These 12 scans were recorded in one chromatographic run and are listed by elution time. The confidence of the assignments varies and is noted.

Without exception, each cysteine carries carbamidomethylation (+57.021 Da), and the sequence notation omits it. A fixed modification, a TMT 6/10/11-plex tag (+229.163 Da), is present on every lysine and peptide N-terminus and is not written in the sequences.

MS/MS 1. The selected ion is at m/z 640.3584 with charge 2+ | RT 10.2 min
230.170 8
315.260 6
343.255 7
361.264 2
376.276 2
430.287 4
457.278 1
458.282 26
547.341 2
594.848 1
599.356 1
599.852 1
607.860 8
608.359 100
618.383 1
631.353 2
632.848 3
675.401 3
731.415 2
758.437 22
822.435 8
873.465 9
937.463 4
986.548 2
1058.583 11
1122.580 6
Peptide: IN(deam)M(ox)GAGNK
Match probability: 99%
Share of listed intensity explained: 85% | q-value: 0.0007
Marked peaks:
376.276  y1
547.341  y3
618.383  y4
675.401  y5
822.435  y6
937.463  y7
343.255  b1
458.282  b2
758.437  y6-CH4SO
873.465  y7-CH4SO
315.260  a1
430.287  a2
608.359  precursor-CH4SO^2+
631.353  precursor-H2O^2+
230.170  intact tag

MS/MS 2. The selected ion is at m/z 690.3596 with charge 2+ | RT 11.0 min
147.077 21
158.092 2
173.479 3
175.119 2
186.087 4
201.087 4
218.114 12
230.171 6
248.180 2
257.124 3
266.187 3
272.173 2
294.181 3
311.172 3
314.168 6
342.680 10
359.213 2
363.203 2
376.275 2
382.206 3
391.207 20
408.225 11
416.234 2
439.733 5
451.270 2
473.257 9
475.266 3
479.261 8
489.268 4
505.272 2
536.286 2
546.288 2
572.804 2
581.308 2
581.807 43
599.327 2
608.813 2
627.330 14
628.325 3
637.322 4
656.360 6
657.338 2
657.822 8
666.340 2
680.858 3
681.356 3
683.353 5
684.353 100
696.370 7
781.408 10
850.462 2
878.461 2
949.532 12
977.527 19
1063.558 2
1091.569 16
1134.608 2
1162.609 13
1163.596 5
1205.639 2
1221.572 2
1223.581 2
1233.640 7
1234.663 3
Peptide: EGGPGGPPVNAAQ
Match probability: 99%
Share of listed intensity explained: 65% | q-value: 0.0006
Marked peaks:
147.077  y1
218.114  y2
696.370  y7
359.213  b1
416.234  b2
473.257  b3
627.330  b5
684.353  b6
781.408  b7
878.461  b8
977.527  b9
1091.569  b10
1162.609  b11
1233.640  b12
201.087  y2-NH3
666.340  b6-H2O
656.360  a6
850.462  a8
949.532  a9
1134.608  a11
681.356  precursor-H2O^2+
158.092  NA-CO internal
186.087  NA internal
257.124  NAA internal
294.181  PPV internal
311.172  PVN internal
408.225  PPVN internal
479.261  PPVNA internal
230.171  intact tag

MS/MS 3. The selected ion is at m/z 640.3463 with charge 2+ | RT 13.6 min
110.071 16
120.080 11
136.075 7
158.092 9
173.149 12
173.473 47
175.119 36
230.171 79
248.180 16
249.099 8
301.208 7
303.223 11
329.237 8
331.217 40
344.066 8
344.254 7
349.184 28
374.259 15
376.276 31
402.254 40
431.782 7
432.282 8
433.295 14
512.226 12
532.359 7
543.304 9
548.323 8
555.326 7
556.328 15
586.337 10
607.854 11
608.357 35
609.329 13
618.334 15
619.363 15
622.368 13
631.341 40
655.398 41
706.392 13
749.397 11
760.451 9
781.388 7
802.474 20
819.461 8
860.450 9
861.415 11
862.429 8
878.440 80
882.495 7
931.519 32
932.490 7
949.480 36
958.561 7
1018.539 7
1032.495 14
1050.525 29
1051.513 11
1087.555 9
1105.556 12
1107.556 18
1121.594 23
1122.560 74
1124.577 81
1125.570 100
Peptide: TAPGVFESSR
Match probability: 99%
Share of listed intensity explained: 43% | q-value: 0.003
Marked peaks:
175.119  y1
349.184  y3
781.388  y7
878.440  y8
949.480  y9
331.217  b1
402.254  b2
556.328  b4
655.398  b5
802.474  b6
931.519  b7
1018.539  b8
1105.556  b9
158.092  y1-NH3
861.415  y8-NH3
1087.555  b9-H2O
303.223  a1
374.259  a2
631.341  precursor-H2O^2+
120.080  imm F
230.171  intact tag

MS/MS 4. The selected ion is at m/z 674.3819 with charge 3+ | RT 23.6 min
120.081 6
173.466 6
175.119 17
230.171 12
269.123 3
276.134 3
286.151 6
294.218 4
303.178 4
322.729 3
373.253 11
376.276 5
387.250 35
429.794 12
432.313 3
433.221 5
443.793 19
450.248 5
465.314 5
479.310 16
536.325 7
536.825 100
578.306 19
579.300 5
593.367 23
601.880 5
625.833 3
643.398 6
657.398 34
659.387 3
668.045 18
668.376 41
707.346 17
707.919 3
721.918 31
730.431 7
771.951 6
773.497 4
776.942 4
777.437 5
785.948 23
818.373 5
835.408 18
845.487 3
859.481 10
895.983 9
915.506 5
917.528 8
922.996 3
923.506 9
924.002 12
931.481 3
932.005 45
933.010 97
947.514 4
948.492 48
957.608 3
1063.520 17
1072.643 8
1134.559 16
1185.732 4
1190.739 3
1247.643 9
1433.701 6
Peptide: KGELADLQEQFQR at M+1
Match probability: 99%
Share of listed intensity explained: 69% | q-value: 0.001
Marked peaks:
175.119  y1
303.178  y2
450.248  y3
578.306  y4
707.346  y5
835.408  y6
948.492  y7
1063.520  y8
1134.559  y9
1247.643  y10
1433.701  y12
294.218  b1^2+
322.729  b2^2+
773.497  b3
387.250  b3^2+
443.793  b4^2+
957.608  b5
479.310  b5^2+
1072.643  b6
536.825  b6^2+
1185.732  b7
593.367  b7^2+
657.398  b8^2+
721.918  b9^2+
785.948  b10^2+
859.481  b11^2+
923.506  b12^2+
286.151  y2-NH3
433.221  y3-NH3
818.373  y6-NH3
776.942  b10-H2O^2+
777.437  b10-NH3^2+
668.045  precursor-H2O^3+
668.376  precursor-NH3^3+
276.134  QF internal
120.081  imm F
230.171  intact tag
924.002  b12^2+ M+1

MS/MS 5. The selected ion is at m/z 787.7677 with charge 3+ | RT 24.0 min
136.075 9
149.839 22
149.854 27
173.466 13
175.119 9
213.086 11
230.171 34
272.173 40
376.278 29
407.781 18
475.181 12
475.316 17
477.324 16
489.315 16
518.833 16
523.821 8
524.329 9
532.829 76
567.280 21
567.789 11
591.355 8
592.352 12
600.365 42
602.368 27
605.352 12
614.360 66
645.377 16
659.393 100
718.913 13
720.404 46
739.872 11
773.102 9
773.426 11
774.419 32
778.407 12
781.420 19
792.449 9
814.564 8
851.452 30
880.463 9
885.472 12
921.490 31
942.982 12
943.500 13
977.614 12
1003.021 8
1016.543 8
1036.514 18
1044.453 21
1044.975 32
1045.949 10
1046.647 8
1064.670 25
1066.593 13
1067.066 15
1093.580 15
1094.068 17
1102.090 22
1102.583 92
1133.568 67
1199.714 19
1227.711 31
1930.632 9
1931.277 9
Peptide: KLNYSYPDFDGPEK at M+1
Match probability: 99%
Share of listed intensity explained: 55% | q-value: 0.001
Marked peaks:
376.278  y1
602.368  y3
659.393  y4
774.419  y5
921.490  y6
1036.514  y7
1133.568  y8
567.280  y8^2+
814.564  b3
407.781  b3^2+
977.614  b4
489.315  b4^2+
1064.670  b5
532.829  b5^2+
1227.711  b6
614.360  b6^2+
720.404  b8^2+
851.452  b10^2+
1046.647  b5-H2O
523.821  b5-H2O^2+
605.352  b6-H2O^2+
1199.714  a6
781.420  precursor-H2O^3+
213.086  PD internal
475.181  PDFD internal
136.075  imm Y
230.171  intact tag

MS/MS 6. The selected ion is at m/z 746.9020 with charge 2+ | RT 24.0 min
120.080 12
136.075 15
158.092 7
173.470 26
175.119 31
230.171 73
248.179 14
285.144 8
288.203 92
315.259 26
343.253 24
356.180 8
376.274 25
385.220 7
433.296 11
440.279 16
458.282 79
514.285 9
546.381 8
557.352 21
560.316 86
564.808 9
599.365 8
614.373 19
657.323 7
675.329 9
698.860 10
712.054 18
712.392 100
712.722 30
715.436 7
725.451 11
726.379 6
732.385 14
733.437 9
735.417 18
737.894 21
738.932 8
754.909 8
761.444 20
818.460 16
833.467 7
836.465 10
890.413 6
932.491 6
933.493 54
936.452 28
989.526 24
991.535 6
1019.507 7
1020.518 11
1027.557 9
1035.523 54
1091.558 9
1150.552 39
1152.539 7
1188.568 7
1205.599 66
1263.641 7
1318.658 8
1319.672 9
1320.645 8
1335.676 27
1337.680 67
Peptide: IDVGFGN(deam)SANLR
Match probability: 99%
Share of listed intensity explained: 57% | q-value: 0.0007
Marked peaks:
175.119  y1
288.203  y2
560.316  y5
936.452  y9
1035.523  y10
1150.552  y11
343.253  b1
458.282  b2
557.352  b3
614.373  b4
761.444  b5
818.460  b6
933.493  b7
1020.518  b8
1091.558  b9
1205.599  b10
158.092  y1-NH3
385.220  y3-NH3
657.323  y6-H2O
1188.568  b10-NH3
315.259  a1
737.894  precursor-H2O^2+
120.080  imm F
230.171  intact tag

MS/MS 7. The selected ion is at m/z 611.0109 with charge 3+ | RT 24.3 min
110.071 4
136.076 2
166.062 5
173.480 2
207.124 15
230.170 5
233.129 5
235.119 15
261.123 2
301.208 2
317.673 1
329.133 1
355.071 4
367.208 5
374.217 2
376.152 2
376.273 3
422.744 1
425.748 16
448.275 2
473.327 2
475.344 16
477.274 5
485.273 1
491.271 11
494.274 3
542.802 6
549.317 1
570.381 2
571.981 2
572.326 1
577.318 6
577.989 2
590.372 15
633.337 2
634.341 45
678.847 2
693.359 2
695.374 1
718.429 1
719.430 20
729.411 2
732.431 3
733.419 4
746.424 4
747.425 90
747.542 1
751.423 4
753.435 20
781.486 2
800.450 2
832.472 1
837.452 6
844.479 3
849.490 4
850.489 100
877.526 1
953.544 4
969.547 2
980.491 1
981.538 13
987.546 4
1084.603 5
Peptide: AFEGIPHPYDKV
Match probability: 99%
Share of listed intensity explained: 85% | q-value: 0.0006
Marked peaks:
475.344  y2
590.372  y3
753.435  y4
850.489  y5
425.748  y5^2+
987.546  y6
494.274  y6^2+
1084.603  y7
542.802  y7^2+
301.208  b1
448.275  b2
577.318  b3
634.341  b4
747.425  b5
844.479  b6
981.538  b7
491.271  b7^2+
678.847  b10^2+
832.472  y5-H2O
969.547  y6-H2O
485.273  y6-H2O^2+
729.411  b5-H2O
719.430  a5
953.544  a7
207.124  PH-CO internal
233.129  PY-CO internal
235.119  PH internal
261.123  PY internal
376.152  PYD internal
110.071  imm H
136.076  imm Y
230.170  intact tag

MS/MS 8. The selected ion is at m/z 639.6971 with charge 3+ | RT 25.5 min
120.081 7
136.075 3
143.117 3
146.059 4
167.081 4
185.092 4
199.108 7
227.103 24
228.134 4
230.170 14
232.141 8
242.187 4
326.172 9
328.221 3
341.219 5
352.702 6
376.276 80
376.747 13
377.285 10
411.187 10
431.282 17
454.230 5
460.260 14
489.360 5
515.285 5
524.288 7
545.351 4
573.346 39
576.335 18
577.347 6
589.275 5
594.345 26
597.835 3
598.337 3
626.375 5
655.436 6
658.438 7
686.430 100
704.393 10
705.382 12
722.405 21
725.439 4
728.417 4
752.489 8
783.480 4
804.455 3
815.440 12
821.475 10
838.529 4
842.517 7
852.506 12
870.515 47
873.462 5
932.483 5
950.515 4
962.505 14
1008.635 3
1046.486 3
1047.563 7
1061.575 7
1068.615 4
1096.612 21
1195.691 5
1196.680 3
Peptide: TELLPSPEVQW(diox)K
Match probability: 90%
Share of listed intensity explained: 73% | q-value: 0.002
Marked peaks:
376.276  y1
594.345  y2
722.405  y3
821.475  y4
950.515  y5
1047.563  y6
524.288  y6^2+
460.260  b2
573.346  b3
686.430  b4
783.480  b5
870.515  b6
1096.612  b8
576.335  y2-H2O
704.393  y3-H2O
705.382  y3-NH3
515.285  y6-H2O^2+
852.506  b6-H2O
545.351  a3
658.438  a4
842.517  a6
1068.615  a8
167.081  PS-H2O internal
185.092  PS internal
199.108  PE-CO internal
227.103  PE internal
228.134  VQ internal
326.172  PEV internal
411.187  PSPE internal
454.230  PEVQ internal
230.170  intact tag

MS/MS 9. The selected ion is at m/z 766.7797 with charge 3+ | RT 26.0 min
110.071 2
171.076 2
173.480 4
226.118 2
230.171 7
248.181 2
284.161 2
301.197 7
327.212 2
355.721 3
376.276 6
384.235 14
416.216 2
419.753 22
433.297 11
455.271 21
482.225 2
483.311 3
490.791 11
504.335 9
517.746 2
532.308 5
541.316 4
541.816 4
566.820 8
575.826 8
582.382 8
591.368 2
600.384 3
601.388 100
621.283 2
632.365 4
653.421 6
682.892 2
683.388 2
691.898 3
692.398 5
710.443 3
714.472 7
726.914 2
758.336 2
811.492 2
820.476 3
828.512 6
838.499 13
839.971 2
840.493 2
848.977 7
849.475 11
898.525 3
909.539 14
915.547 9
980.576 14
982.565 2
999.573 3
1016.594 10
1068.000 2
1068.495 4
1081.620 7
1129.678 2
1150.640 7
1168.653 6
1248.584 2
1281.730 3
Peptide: GPVVAGGAAATSLTSNLPAGK at M+1
Match probability: 99%
Share of listed intensity explained: 63% | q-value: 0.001
Marked peaks:
376.276  y1
433.297  y2
504.335  y3
601.388  y4
301.197  y4^2+
714.472  y5
828.512  y6
915.547  y7
1016.594  y8
1129.678  y9
483.311  b3
582.382  b4
653.421  b5
710.443  b6
838.499  b8
909.539  b9
980.576  b10
1081.620  b11
1168.653  b12
1281.730  b13
811.492  y6-NH3
898.525  y7-NH3
999.573  y8-NH3
849.475  y17-H2O^2+
1150.640  b12-H2O
226.118  PAG internal
416.216  LTSN internal
230.171  intact tag

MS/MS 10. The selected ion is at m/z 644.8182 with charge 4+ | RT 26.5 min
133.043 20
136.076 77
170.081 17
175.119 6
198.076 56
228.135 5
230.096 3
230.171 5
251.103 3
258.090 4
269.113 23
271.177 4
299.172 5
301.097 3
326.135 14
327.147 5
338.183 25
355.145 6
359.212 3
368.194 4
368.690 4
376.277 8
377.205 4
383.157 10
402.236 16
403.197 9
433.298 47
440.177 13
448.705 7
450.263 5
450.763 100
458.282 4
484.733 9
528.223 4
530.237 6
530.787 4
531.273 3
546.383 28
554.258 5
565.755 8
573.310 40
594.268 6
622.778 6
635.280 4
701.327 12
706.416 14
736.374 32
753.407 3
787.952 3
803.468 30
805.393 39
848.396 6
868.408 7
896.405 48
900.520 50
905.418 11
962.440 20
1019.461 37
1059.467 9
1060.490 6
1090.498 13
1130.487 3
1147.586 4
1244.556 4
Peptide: EVDYCYAGGLASCPPCLGK at M+1
Match probability: 99%
Share of listed intensity explained: 58% | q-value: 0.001
Marked peaks:
376.277  y1
433.298  y2
546.383  y3
706.416  y4
803.468  y5
402.236  y5^2+
900.520  y6
450.763  y6^2+
1147.586  y8
359.212  b1
458.282  b2
573.310  b3
736.374  b4
896.405  b5
1059.467  b6
1244.556  b9
868.408  a5
228.135  GGL internal
230.096  CP-CO internal
258.090  CP internal
299.172  AGGL internal
355.145  CPP internal
133.043  imm C(cam)
136.076  imm Y
230.171  intact tag

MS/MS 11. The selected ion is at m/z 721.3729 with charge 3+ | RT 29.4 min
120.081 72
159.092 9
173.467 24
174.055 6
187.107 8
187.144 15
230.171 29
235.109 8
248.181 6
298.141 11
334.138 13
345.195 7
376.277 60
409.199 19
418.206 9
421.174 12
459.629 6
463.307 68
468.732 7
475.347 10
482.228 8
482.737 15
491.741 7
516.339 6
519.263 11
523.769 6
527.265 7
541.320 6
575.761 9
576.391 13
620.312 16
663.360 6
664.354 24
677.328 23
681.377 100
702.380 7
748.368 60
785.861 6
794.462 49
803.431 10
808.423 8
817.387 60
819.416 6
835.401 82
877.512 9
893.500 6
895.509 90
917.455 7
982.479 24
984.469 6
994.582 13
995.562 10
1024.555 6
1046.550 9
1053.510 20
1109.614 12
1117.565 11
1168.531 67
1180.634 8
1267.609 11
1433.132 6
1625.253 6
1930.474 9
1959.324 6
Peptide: DSSTGASFADVTLW(diox)SK
Match probability: 90%
Share of listed intensity explained: 75% | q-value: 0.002
Marked peaks:
376.277  y1
463.307  y2
681.377  y3
794.462  y4
895.509  y5
994.582  y6
1109.614  y7
1180.634  y8
664.354  y9^2+
345.195  b1
519.263  b3
620.312  b4
677.328  b5
748.368  b6
835.401  b7
982.479  b8
1053.510  b9
1168.531  b10
1267.609  b11
663.360  y3-H2O
877.512  y5-H2O
817.387  b7-H2O
235.109  SF internal
334.138  FAD internal
421.174  SFAD internal
120.081  imm F
159.092  imm W
230.171  intact tag

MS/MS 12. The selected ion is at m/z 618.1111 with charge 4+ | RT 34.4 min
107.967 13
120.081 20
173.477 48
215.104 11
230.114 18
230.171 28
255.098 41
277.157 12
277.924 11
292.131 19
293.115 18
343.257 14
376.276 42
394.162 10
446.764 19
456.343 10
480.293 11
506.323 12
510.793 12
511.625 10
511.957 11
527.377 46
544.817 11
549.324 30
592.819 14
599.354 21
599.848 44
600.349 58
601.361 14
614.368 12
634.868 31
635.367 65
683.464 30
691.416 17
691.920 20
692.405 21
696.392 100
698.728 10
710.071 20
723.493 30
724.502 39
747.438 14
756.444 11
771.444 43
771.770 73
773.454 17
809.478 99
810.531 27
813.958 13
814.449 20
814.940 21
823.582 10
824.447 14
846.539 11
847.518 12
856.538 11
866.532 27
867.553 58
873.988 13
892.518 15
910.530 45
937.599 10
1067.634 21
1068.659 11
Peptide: none found

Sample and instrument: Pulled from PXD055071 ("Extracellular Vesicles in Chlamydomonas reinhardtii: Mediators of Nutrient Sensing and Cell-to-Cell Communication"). Sample: Chlamydomonas reinhardtii. Recorded for this sample: material: extracellular vesicles from culture medium. enzyme=trypsin. These are HCD spectra acquired on Orbitrap Fusion.